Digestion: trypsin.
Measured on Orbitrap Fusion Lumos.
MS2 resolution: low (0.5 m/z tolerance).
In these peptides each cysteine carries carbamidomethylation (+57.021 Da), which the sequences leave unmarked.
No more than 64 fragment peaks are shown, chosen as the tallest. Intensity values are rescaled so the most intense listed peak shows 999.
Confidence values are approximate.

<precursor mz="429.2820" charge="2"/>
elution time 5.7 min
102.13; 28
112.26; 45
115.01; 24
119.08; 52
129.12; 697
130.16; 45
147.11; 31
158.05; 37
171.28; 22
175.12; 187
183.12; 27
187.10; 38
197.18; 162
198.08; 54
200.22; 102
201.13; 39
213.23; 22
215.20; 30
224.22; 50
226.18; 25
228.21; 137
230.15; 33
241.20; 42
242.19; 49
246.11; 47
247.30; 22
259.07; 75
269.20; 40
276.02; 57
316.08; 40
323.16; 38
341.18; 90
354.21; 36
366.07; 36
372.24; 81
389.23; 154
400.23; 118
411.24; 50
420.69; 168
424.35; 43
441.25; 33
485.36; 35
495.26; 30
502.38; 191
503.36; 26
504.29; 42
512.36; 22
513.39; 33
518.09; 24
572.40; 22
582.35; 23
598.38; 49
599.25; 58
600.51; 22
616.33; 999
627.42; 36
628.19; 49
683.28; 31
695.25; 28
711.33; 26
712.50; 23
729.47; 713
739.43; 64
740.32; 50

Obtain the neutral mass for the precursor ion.
856.549 Da, i.e. (m/z − 1.00728) × 2.

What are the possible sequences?
KLNILTR
How sure: highly likely

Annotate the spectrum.
m/z 175.12: y1
m/z 389.23: y3
m/z 502.38: y4
m/z 616.33: y5
m/z 729.47: y6
m/z 242.19: b2
m/z 582.35: b5
m/z 158.05: y1-NH3
m/z 372.24: y3-NH3
m/z 598.38: y5-H2O
m/z 224.22: b2-H2O
m/z 503.36: y4 13C

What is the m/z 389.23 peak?
m/z 389.23 corresponds to y3, i.e. the last 3 residues (LTR), charge 1+.